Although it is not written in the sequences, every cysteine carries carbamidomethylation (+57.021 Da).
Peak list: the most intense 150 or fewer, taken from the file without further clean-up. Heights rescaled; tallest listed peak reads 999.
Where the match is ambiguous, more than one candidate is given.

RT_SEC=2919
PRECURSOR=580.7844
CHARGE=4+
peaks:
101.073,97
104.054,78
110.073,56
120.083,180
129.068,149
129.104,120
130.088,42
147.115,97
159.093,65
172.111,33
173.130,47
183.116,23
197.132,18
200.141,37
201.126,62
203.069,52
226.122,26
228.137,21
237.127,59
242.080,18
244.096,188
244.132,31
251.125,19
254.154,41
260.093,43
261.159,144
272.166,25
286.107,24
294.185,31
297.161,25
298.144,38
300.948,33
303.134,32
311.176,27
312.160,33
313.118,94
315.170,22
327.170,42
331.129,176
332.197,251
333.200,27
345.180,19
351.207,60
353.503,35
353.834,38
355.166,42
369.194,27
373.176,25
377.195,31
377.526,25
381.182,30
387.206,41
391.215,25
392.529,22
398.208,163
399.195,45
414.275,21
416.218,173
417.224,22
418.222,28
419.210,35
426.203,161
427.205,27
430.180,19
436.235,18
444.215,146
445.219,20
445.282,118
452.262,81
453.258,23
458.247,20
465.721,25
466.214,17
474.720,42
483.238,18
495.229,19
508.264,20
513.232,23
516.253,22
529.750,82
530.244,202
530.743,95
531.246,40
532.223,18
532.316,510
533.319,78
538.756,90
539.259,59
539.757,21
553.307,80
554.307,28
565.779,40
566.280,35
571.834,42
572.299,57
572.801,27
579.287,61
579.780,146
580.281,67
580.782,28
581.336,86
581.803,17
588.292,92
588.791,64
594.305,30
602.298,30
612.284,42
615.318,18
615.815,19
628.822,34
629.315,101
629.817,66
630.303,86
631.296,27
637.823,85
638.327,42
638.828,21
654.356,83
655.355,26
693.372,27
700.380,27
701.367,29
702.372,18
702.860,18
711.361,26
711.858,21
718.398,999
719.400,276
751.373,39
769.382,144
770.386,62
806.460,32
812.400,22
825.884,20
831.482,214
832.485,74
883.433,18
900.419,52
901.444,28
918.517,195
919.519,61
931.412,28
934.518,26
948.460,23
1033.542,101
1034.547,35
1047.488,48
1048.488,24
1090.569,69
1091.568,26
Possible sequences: {"(pyro)-QGIHPDYHQVVFM(ox)DTTTGFK": "90%"}
Modifications: cyclisation to pyroglutamate on the N-terminus and oxidation on M13
Monoisotopic mass: 2319.0630 Da
Cleavages seen: 12 of 19
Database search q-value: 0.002
Protein match: Large ribosomal subunit protein bL31B (rpmE2, A0AAW9JW86)
Protein's organism: Carnobacterium maltaromaticum
Order not shown by the fragments: Q1-H4, P5-D6, Y7-H8, F12-M13
What each peak is: y1+ +K 147.12, y2+ +F 294.19, y3+ +G 351.21, y4+ +T 452.26, y5+ +T 553.31, y6+ +T 654.36, y7+ +D 769.38, b4+ 419.21, b6+ +PD 631.30, b8+ +YH 931.41, b8++ 466.21, b9++ +Q 530.24, b9+++ 353.83, b11++ +VV 629.32, y1-H2O+ 129.10, y1-NH3+ 130.09, y3-H2O+ 333.20, y7-H2O+ 751.37, a3+ 254.15, a4+ 391.22, precursor++++ 580.78, imm Q 101.07, imm M 104.05, imm H 110.07, imm F 120.08, b9++ M+1 530.74, b9++ M+2 531.25, y5+ M+1 554.31, b11++ M+1 629.82, y6+ M+1 655.36, y7+ M+1 770.39

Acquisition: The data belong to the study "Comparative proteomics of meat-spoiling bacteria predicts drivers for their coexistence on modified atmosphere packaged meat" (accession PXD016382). Sample details: material: bacterial cells; medium: meat simulation medium; time: exponential growth phase. Cleavage enzyme: trypsin. Fragmentation: HCD; instrument: Q Exactive HF-X.